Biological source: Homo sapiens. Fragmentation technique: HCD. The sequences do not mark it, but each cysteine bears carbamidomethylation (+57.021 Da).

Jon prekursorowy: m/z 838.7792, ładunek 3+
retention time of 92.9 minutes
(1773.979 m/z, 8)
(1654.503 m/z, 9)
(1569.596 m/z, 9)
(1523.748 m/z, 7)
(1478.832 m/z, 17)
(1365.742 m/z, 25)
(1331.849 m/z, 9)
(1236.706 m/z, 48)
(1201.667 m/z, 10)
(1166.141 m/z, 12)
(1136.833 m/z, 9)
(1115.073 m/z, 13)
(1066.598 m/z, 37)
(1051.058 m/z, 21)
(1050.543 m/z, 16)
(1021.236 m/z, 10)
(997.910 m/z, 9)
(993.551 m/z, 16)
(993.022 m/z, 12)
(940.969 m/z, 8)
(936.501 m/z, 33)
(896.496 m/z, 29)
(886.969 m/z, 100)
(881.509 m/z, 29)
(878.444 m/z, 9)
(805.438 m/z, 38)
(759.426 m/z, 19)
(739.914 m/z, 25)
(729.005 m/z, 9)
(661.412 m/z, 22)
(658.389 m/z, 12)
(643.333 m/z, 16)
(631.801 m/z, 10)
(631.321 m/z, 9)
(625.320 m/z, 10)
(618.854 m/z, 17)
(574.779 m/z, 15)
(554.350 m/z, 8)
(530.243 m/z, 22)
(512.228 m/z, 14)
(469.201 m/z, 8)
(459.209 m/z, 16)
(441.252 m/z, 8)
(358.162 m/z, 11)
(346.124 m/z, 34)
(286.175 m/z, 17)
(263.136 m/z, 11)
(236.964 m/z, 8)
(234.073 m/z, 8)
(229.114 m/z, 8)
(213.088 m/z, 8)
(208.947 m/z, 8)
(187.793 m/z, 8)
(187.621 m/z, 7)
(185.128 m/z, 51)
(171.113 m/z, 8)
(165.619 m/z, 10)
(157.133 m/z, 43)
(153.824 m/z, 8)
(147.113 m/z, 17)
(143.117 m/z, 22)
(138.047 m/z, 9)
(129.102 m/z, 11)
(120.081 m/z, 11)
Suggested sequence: LATEDLVYMLEGLGIHTGVNLQK (prob. 99%)
Modifications: none
Formula: C112H184N28O35S
Monoisotopic mass: 2513.3200 Da
Error: -1.7 ppm
Matched intensity: 67%
Protein: Hydroxymethylglutaryl-CoA lyase, mitochondrial (HMGCL, P35914)
Species: Homo sapiens
Order taken from the database: L1-A2, G12-L13, G14-I15, G18-Q22
Interpreted peaks:
  129.102 y1-H2O+
  143.117 int(GL-CO)
  147.113 y1+
  157.133 a2+
  171.113 int(GL)
  185.128 b2+
  263.136 int(VY)
  286.175 b3+
  346.124 int(TED)
  358.162 int(EDL)
  459.209 int(TEDL)
  512.228 b5-H2O+
  530.243 b5+
  618.854 y12++
  625.320 b6-H2O+
  643.333 b6+
  658.389 y6+
  739.914 y14++
  759.426 y7+
  805.438 y15++
  878.444 b16++
  886.969 y16++
  896.496 y8+
  936.501 y17++
  1050.543 y19++
  1066.598 y10+
  1115.073 y20++
  1236.706 y12+
  1365.742 y13+
  1478.832 y14+